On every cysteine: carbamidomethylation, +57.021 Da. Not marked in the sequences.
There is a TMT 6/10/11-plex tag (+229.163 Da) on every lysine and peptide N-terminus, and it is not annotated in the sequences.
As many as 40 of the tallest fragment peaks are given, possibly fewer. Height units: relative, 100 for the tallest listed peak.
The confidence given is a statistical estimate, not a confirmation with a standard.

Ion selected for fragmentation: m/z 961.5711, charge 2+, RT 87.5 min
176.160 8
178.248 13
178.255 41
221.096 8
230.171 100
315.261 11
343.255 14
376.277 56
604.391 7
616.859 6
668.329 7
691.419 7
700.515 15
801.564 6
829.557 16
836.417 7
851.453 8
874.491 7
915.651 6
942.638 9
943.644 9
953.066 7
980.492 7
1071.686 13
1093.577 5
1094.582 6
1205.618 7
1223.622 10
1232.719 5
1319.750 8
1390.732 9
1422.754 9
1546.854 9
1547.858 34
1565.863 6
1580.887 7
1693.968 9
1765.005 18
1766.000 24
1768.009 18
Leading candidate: IKELECSLDK (0.99)
Molecular formula: C76[13C]12H151N16[15N]3O25S; Calculated mass: 1921.1163 Da; Intensity explained: 52%; Cleavages seen: 8 of 9; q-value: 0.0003; Protein match: FAD-dependent pyridine nucleotide-disulphide oxidoreductase (Dhaf_0851, B8FX28); Protein's organism: Desulfitobacterium hafniense; Order not fixed by the main ion series: L8-D9
Ions assigned: 376.277 y1, 604.391 y3, 691.419 y4, 851.453 y5, 980.492 y6, 1093.577 y7, 343.255 b1, 700.515 b2, 829.557 b3, 942.638 b4, 1071.686 b5, 1546.854 b9, 315.261 a1, 801.564 a3, 230.171 tag ion, 943.644 b4 M+1, 1094.582 y7 M+1

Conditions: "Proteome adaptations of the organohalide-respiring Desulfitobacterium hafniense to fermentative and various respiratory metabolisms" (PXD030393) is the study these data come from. The sample was taken from Desulfitobacterium hafniense DCB-2. Recorded for this sample: strain: DCB-2; material: cells; extract: OFF-Gel peptide fraction; fraction: 03. Enzyme used for proteolysis: trypsin. MS/MS on Orbitrap Fusion Lumos, fragmentation by HCD.